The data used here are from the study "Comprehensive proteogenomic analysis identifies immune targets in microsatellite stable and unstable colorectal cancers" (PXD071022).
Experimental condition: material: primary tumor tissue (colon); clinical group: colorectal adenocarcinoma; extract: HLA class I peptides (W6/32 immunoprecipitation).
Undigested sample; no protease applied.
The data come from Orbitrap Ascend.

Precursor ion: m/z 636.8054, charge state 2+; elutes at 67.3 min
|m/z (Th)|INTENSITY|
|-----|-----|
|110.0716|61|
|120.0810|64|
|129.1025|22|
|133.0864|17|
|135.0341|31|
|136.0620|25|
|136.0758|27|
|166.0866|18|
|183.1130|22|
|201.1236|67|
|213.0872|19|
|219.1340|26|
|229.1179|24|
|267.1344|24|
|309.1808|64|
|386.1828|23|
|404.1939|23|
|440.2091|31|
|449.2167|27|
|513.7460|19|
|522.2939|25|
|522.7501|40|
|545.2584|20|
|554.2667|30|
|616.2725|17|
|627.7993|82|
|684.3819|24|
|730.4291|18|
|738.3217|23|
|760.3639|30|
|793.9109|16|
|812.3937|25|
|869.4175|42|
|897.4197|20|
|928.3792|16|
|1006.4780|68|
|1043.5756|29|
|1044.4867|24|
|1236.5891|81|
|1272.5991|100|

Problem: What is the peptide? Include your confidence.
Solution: EVFHDQLHTF
Assignment confidence: almost certain
Also possible: -

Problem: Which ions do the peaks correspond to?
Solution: 110.0716 is H immonium, 120.0810 is F immonium, 166.0866 is y1, 201.1236 is a2, 229.1179 is b2, 267.1344 is y2, 386.1828 is y3-H2O, 404.1939 is y3, 440.2091 is y7-H2O(2+), 449.2167 is y7(2+), 513.7460 is y8-H2O(2+), 522.7501 is y8(2+), 545.2584 is b9-H2O(2+), 554.2667 is b9(2+), 627.7993 is parent-H2O(2+), 738.3217 is b6-H2O, 760.3639 is y6, 869.4175 is b7, 897.4197 is y7, 1006.4780 is b8, 1044.4867 is y8, 1272.5991 is parent

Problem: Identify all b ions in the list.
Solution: b2, b7, b8 and b9.

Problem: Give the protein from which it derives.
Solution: Ribosomal protein S6 kinase alpha-5 (RPS6KA5, O75582), residues 486 to 495.

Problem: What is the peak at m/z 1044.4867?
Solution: Ion y8 is the peak at m/z 1044.4867: the last 8 residues (FHDQLHTF), charge 1+.